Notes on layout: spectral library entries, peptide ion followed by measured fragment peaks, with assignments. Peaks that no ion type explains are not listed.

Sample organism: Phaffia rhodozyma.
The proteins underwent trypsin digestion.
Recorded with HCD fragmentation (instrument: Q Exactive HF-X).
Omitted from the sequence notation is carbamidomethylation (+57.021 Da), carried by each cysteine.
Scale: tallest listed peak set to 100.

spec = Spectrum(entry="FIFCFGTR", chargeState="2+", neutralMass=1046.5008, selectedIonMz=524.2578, peakList={787.355: (100, "y6"), 233.165: (77, "a2"), 120.081: (65, "imm. F"), 640.286: (29, "y5"), 480.256: (21, "y4"), 261.159: (17, "b2"), 900.438: (8, "y7"), 308.106: (7, "internal-FC"), 175.119: (7, "y1"), 333.188: (6, "y3"), 463.230: (4, "y4-NH3"), 280.111: (3, "internal-FC-CO"), 770.330: (3, "y6-NH3"), 394.181: (3, "y6(2+)"), 623.263: (2, "y5-NH3"), 158.093: (2, "y1-NH3"), 276.167: (1, "y2"), 320.648: (1, "y5(2+)"), 455.175: (1, "internal-FCF")})
Conf.: 99%

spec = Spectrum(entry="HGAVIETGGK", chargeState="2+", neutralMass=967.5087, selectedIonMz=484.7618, peakList={110.072: (100, "imm. H"), 129.102: (95, "y1-H2O"), 195.088: (54, "b2"), 244.129: (46, "y3-NH3"), 831.456: (43, "y9"), 147.113: (33, "y1"), 362.203: (26, "y4"), 130.086: (24, "y1-NH3"), 243.145: (20, "y3-H2O"), 365.193: (16, "b4"), 204.134: (16, "y2"), 261.156: (15, "y3"), 774.435: (13, "y8"), 266.125: (12, "b3"), 604.332: (12, "y6"), 475.757: (12, "p-H2O(2+)"), 607.320: (11, "b6"), 478.276: (9, "b5"), 491.246: (8, "y5"), 186.124: (8, "y2-H2O"), 248.113: (8, "b3-H2O"), 167.093: (8, "a2"), 703.401: (7, "y7")})
Conf.: 99%

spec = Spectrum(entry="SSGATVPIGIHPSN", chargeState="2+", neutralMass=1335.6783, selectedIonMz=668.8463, peakList={834.446: (100, "y8"), 518.308: (50, "internal-PIGIH"), 110.071: (29, "imm. H"), 386.165: (25, "b5-H2O"), 485.234: (24, "b6-H2O"), 214.082: (19, "b3-H2O"), 454.205: (19, "y4"), 232.092: (17, "b3"), 317.145: (15, "y3"), 817.419: (12, "y8-NH3"), 933.511: (11, "y9"), 303.129: (11, "b4"), 624.306: (11, "y6"), 115.050: (10, "y1-H2O"), 299.135: (9, "y3-H2O"), 272.160: (9, "internal-ATV"), 1034.564: (9, "y10"), 175.071: (8, "b2"), 275.134: (8, "a4"), 436.192: (8, "y4-H2O"), 737.389: (8, "y7"), 308.171: (8, "internal-GIH"), 202.082: (8, "y2-H2O")})
Conf.: 99%